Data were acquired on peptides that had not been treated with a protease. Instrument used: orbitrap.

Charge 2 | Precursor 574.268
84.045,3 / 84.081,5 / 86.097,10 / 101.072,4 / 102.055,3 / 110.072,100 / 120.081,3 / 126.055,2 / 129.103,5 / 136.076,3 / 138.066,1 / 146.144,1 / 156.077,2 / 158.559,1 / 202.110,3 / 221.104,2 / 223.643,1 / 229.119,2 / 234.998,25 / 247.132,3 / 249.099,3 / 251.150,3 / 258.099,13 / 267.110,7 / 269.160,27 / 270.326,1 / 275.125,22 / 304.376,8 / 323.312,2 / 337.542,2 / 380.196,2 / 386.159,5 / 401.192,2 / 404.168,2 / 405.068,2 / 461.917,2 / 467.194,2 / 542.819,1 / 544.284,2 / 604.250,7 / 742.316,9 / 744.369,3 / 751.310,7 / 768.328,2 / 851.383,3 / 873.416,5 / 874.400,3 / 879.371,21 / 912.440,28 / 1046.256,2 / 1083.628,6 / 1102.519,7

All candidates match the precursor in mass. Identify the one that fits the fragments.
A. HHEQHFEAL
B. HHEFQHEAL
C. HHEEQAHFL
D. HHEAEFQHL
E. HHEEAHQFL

Chosen: D (HHEAEFQHL). Matched ions (b and y): 4 for A, 4 for B, 5 for C, 9 for D and 7 for E.

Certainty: 99%
Assigned peaks: 84.045 is E-18 immonium; 86.097 is L/I immonium; 101.072 is Q immonium; 102.055 is E immonium; 110.072 is H immonium; 120.081 is F immonium; 247.132 is a2; 249.099 is internal HE-18; 251.150 is y2-18; 267.110 is internal HE; 269.160 is y2; 275.125 is b2; 380.196 is y3-17; 386.159 is b3-18; 404.168 is b3; 544.284 is y4; 604.250 is b5; 744.369 is y6; 751.310 is b6; 851.383 is a7; 873.416 is y7; 879.371 is b7